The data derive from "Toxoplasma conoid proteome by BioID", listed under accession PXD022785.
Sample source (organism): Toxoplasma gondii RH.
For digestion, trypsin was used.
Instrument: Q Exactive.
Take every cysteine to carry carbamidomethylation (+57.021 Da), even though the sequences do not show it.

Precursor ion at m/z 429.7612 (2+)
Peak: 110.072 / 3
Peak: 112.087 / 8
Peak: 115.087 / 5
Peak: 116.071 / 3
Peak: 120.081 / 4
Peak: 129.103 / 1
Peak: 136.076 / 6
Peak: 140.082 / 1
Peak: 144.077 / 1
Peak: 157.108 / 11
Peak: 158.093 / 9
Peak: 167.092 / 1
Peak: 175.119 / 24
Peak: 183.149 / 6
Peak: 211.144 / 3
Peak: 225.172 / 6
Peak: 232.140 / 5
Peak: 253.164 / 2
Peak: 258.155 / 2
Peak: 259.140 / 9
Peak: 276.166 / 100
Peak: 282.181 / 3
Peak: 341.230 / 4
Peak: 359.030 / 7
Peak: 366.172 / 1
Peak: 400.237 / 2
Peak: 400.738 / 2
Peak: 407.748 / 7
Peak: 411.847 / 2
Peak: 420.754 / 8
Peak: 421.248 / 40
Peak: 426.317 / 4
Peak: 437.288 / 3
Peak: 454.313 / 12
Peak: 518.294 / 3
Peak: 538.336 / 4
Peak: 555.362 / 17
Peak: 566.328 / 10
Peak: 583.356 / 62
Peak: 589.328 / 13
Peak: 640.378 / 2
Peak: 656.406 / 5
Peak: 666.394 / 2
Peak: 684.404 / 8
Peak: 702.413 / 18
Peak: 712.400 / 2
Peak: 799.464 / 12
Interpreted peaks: {"112.09": "imm. R-NH3", "157.11": "y1-H2O", "158.09": "y1-NH3", "175.12": "y1", "253.16": "b2-NH3", "258.16": "y2-H2O", "259.14": "y2-NH3", "276.17": "y2", "341.23": "b3", "420.75": "precursor-H2O(2+)", "421.25": "precursor-NH3(2+)", "426.32": "a4", "437.29": "b4-NH3", "454.31": "b4", "518.29": "y4", "555.36": "a5", "566.33": "b5-NH3", "583.36": "b5", "589.33": "y5", "656.41": "a6", "666.39": "b6-H2O", "684.40": "b6", "702.41": "y6"}
Assignment: RLALETR, high
Molecular formula: C36H67N13O11 | Calculated monoisotopic mass: 857.5083 Da | Matched intensity: 80% | Bond coverage: 6 of 6 | Protein's organism: Toxoplasma gondii | Observed mass: 857.508 Da | Order not shown by the fragments: none